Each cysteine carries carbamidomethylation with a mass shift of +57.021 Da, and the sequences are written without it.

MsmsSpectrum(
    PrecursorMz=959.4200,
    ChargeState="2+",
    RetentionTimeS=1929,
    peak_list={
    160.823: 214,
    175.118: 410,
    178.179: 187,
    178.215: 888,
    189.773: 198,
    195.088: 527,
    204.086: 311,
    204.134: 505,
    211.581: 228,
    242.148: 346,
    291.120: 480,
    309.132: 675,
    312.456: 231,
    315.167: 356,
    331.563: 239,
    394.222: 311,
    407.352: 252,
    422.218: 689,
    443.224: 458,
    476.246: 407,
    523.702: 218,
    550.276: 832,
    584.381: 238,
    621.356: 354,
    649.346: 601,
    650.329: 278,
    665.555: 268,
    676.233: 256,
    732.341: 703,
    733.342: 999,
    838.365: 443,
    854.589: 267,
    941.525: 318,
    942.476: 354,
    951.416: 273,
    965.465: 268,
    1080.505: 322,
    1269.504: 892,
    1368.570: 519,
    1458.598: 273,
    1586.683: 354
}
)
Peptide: HGNIQVGCVDCSMQQGK
Confidence: 99%
Intensity explained: 48% | Bond coverage: 9 of 16 | Protein match: DmX-like protein 1 (DMXL1, Q9Y485) | Species: Homo sapiens | Observed mass: 1916.825 Da | Stretches of unproven order: H1-G2, G7-V9, C11-M13, G16-K17
Labelled peaks:
- 204.134: y(2)
- 838.365: y(7)
- 1269.504: y(11)
- 1368.570: y(12)
- 195.088: b(2)
- 309.132: b(3)
- 422.218: b(4)
- 550.276: b(5)
- 649.346: b(6)
- 965.465: b(9)
- 1080.505: b(10)
- 1458.598: b(13)
- 315.167: y(3)-NH3
- 443.224: y(4)-NH3
- 291.120: b(3)-H2O
- 394.222: a(4)

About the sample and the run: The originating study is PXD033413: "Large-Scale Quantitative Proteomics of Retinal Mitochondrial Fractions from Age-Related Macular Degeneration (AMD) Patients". The sample is from Homo sapiens. The sample: material: retinal pigment epithelium, organelle-enriched fraction; clinical group: early AMD (Minnesota Grading System stage 2). Protease used: trypsin. Instrument = Orbitrap Fusion Lumos.